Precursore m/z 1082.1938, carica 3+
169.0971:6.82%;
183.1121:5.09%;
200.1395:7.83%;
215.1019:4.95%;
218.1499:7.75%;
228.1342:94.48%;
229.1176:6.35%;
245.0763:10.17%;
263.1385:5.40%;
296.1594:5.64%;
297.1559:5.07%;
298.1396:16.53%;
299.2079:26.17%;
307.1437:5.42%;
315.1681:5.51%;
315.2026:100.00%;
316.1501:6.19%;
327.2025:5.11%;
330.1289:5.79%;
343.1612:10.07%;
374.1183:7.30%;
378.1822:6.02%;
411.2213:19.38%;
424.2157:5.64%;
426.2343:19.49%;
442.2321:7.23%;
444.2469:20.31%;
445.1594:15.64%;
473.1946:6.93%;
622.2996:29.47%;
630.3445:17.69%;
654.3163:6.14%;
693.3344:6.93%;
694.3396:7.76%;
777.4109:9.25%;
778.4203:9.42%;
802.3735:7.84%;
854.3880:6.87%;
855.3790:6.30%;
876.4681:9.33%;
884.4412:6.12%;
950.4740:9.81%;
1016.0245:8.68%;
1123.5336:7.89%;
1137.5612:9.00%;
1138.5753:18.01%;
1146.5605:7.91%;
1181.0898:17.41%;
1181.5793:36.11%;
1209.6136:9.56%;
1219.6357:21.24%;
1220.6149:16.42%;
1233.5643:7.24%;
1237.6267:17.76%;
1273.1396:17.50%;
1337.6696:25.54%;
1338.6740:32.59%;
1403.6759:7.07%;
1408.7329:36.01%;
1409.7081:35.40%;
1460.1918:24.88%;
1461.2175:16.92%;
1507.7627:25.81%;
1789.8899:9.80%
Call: GGLVDEEALAEMLQSGHVAGAAFDVFSVEPAK, confident
Error: -5.0 ppm
Explained intensity: 63%
Bonds covered: 17 of 31
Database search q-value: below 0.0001
Protein match: D-3-phosphoglycerate dehydrogenase (serA, Q5LN57)
Species: Ruegeria pomeroyi
Measured neutral mass: 3243.560 Da
Residues whose order the peaks leave open: G1-L3, A10-H17, G20-A21, F23-D24, S27-V28, A31-K32
Assignments: 315.2026 -> y3; 228.1342 -> b3; 1408.7329 -> y14; 1338.6740 -> y13 isotope; 299.2079 -> a4; 1507.7627 -> y15; 1337.6696 -> y13; 444.2469 -> y4; 426.2343 -> y4-18; 1138.5753 -> y10; 1237.6267 -> y24(2+); 630.3445 -> y6; 1273.1396 -> y25(2+); 1181.0898 -> y23(2+); 298.1396 -> internal EPA; 445.1594 -> internal DEEA; 245.0763 -> internal DE; 950.4740 -> y19-17(2+); 1209.6136 -> y11; 876.4681 -> y8; 777.4109 -> y7; 200.1395 -> a3; 218.1499 -> y2; 374.1183 -> internal DEE; 442.2321 -> b5; 169.0971 -> internal PA; 229.1176 -> internal VE; 316.1501 -> internal SVE; 884.4412 -> b9; 330.1289 -> internal EEA; 424.2157 -> b5-18; 327.2025 -> b4; 215.1019 -> internal VD

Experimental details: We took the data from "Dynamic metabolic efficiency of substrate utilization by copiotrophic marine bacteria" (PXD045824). Species listed for the study: Alteromonas macleodii and Ruegeria pomeroyi DSS-3. Sample conditions: strain: DSS-3; material: cells; medium: acetate. Digestion was done with trypsin. Instrument = Orbitrap Fusion.